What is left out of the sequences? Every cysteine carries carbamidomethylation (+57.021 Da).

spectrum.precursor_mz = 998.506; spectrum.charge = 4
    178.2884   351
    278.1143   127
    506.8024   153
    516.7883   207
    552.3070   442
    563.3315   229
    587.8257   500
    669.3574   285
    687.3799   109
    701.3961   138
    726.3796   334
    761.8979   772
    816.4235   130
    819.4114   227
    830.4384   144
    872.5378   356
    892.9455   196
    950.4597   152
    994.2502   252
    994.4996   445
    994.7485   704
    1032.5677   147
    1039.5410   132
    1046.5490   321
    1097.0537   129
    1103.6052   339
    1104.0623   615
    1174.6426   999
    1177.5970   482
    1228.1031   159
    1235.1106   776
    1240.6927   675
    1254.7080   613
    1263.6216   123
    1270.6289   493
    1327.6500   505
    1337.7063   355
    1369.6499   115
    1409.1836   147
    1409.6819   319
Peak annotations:
b11+: 1174.6426
y22++: 1235.1106
b14++: 761.8979
precursor-NH3++++ 2nd isotope: 994.7485
y20++: 1104.0623
y11+: 1254.7080
y24++: 1327.6500
b11++: 587.8257
y23++: 1270.6289
y21++: 1177.5970
precursor-NH3++++ isotope: 994.4996
b10++: 552.3070
b8+: 872.5378
b12+: 1337.7063
b10+: 1103.6052
b13++: 726.3796
y19++: 1046.5490
y25++ isotope: 1409.6819
b12++: 669.3574
precursor-NH3++++: 994.2502
b5+: 563.3315
b15++: 819.4114
b9++: 516.7883
b16++: 892.9455
b17++: 950.4597
b9+: 1032.5677
y25++: 1409.1836
y7+: 830.4384
y6+: 701.3961
internal YN: 278.1143
Rank 1: AIQLHPLVCAAYNADFDGDQMAVHVPLTLEAQLE[Methyl]AR
Confidence: 20%
Alternative assignments: AIQLHPLVCAAYNADFDGDQMAVHVPLTLE[Methyl]AQLEAR, 10%
Positional isomers that this scan does not fully resolve.
Measured neutral mass: 3989.995 Da

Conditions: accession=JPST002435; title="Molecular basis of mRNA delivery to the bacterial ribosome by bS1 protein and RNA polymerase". Taxon: Escherichia coli. Cleavage enzyme: trypsin. The spectra come from Orbitrap Fusion Lumos, and fragmentation was by HCD.